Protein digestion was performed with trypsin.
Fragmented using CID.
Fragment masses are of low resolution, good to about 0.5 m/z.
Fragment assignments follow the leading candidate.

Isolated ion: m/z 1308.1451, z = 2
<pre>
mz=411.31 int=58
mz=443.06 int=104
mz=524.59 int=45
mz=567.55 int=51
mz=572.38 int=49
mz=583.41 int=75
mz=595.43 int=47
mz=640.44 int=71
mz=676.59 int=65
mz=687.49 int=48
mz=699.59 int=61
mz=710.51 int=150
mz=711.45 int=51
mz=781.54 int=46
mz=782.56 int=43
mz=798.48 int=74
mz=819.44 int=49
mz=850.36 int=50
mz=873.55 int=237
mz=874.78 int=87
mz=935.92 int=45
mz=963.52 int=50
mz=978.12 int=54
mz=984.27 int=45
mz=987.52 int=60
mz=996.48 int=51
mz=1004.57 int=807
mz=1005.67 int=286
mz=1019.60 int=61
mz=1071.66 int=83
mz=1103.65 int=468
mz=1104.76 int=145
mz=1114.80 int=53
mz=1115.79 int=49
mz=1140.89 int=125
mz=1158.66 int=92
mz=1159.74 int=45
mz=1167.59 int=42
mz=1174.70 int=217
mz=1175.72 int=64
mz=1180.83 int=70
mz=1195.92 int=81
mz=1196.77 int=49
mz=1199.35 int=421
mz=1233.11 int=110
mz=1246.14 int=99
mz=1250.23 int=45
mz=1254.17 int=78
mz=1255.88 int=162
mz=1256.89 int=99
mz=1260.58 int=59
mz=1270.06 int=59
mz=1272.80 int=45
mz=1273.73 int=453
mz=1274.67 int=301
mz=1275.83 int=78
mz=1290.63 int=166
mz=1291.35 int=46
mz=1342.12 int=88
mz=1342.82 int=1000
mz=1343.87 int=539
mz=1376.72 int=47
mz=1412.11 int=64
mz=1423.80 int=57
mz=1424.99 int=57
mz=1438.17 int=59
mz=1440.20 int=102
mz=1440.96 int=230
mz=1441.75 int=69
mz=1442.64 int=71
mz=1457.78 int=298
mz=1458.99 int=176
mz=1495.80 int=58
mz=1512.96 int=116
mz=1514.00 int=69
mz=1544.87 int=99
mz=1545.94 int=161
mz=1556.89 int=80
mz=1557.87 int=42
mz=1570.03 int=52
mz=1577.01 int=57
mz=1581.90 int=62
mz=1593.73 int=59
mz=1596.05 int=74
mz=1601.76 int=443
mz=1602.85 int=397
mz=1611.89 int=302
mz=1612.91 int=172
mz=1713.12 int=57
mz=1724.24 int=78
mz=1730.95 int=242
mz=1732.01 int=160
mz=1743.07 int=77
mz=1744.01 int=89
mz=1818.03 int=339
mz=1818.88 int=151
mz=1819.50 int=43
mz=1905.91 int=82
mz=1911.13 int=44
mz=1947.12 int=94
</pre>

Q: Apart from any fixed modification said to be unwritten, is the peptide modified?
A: Yes - a heavy SILAC label on K26.

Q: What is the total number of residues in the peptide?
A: Its length is 26 residues.

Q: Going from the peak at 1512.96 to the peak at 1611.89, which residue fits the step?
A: The interval measures 98.93 and matches valine (V), residue mass 99.07.

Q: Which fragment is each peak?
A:
411.31: y4
595.43: y6
710.51: y7
873.55: y8
1004.57: y9
1103.65: y10
1174.70: y11
1342.82: y13
1457.78: y14
1544.87: y15
1601.76: y16
1730.95: y17
1818.03: y18
1180.83: y23^2
583.41: b6
798.48: b8
1071.66: b11
1158.66: b12
1273.73: b13
1441.75: b15
1512.96: b16
1611.89: b17
1743.07: b18
1905.91: b19
987.52: y9-NH3
781.54: b8-NH3
1423.80: b15-H2O
1495.80: b16-NH3
711.45: y7 iso1
1005.67: y9 iso1
1104.76: y10 iso1
1159.74: b12 iso1
1175.72: y11 iso1
1274.67: b13 iso1
1343.87: y13 iso1
1424.99: b15-H2O iso1
1442.64: b15 iso1
1514.00: b16 iso1
1602.85: y16 iso1
1612.91: b17 iso1
1732.01: y17 iso1
1744.01: b18 iso1
1818.88: y18 iso1

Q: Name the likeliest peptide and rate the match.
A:
1. VGVDVISQSEGSDPAAVMYDAINAAK[Label:13C(6)15N(2)]	0.99

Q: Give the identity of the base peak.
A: m/z: 1342.82 | Ion: y13 | Description: the last 13 residues (PAAVMYDAINAAK), charge 1+

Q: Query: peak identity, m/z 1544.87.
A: The m/z 1544.87 peak is y15, meaning the last 15 residues (SDPAAVMYDAINAAK), charge 1+.

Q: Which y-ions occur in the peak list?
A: y4, y6, y7, y8, y9, y10, y11, y13, y14, y15, y16, y17, y18 and y23.

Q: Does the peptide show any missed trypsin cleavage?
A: No missed sites.